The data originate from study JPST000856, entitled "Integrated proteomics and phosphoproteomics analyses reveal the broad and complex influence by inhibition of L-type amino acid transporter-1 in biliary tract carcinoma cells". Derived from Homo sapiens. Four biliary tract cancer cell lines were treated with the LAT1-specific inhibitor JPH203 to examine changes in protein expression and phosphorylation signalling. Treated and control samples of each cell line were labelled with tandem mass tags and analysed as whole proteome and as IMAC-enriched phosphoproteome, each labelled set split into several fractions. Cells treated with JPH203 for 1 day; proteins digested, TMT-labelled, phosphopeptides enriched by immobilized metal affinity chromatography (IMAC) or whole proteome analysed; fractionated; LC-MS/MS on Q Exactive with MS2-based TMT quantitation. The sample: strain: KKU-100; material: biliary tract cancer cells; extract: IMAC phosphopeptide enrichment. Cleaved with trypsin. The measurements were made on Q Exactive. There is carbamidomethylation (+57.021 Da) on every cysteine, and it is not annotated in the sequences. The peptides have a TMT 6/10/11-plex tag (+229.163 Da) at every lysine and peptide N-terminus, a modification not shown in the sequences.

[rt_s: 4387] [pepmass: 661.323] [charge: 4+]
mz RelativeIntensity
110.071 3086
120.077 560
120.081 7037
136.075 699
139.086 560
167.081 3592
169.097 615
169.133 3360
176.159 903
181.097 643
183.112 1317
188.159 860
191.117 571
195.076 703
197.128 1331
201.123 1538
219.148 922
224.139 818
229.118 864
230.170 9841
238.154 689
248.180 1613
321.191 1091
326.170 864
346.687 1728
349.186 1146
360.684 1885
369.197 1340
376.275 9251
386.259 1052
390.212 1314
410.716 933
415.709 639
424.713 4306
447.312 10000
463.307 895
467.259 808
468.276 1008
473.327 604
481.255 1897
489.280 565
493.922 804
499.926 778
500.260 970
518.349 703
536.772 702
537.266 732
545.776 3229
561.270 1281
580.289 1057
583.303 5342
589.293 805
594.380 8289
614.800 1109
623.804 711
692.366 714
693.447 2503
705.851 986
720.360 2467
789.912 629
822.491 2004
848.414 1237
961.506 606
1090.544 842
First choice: THDHQLES[+79.9663]SLS[+79.9663]PVEVFAK (50%) / THDHQLESS[+79.9663]LS[+79.9663]PVEVFAK (45%)
The fragments leave the site open.
Protein's organism: Homo sapiens
Peaks accounted for, taking the likeliest candidate:
376.28: y1
447.31: y2
594.38: y3
693.45: y4
822.49: y5
468.28: b2
583.30: b3
720.36: b4
360.68: b4++
848.41: b5
424.71: b5++
961.51: b6
481.26: b6++
1090.54: b7
545.78: b7++
415.71: b5-H2O++
536.77: b7-H2O++
537.27: b7-NH3++
580.29: b8-H3PO4++
623.80: b9-H3PO4++
692.37: a4
169.13: internal PV-CO
183.11: internal SL-H2O
197.13: internal PV
201.12: internal SL
229.12: internal VE
326.17: internal PVE
110.07: H immonium
120.08: F immonium
230.17: cleaved tag